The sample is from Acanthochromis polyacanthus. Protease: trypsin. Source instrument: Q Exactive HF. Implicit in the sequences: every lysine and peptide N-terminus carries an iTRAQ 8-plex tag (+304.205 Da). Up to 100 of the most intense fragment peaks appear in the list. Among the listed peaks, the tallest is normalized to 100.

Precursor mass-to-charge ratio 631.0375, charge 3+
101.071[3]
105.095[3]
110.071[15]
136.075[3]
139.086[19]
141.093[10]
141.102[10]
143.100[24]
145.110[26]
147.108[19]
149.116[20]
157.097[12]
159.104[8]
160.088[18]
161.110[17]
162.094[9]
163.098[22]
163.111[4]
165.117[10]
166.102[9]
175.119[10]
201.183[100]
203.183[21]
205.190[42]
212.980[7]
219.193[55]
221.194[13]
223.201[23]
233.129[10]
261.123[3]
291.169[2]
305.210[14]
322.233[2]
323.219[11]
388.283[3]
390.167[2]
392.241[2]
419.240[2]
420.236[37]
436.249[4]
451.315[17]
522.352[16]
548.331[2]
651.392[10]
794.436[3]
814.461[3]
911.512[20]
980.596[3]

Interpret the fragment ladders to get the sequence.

The precursor at m/z 631.0375, charge 3+, has a neutral mass of 1890.091 Da.

In the y series, reading runs from the C-terminus and begins at water plus a proton (19.018):
y1 451.315: +432.297 = K(+304.21)
y2 522.352: +71.037 = A
y3 651.392: +129.040 = E
y4 814.461: +163.069 = Y
y5 911.512: +97.051 = P
What remains between the final y ion and the whole peptide (MH+)? 979.59 = a stretch that the mass alone does not identify

Reading the b ions from the N-terminus, with a proton (1.007) as the start:
b1 420.236: +419.229 = D with the terminal +304.21
b3 980.596: +560.360 = tentatively K(+304.21) + Q, order unknown

So far the sequence reads D<gap 560.360>PYEAK, with masses in place of the unread parts.

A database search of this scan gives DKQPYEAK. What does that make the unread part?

560.360 = K[+304.2054]Q (calculated 560.359)
Peptide mass: 1890.098 Da (calculated).

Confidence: 99%
Peak identities:
ion	m/z
y1 +K	451.32
y2 +A	522.35
y3 +E	651.39
y4 +Y	814.46
y5 +P	911.51
b1 +D	420.24
b3 +KQ	980.60
a1	392.24
Q immonium	101.07
Y immonium	136.08
tag ion	305.21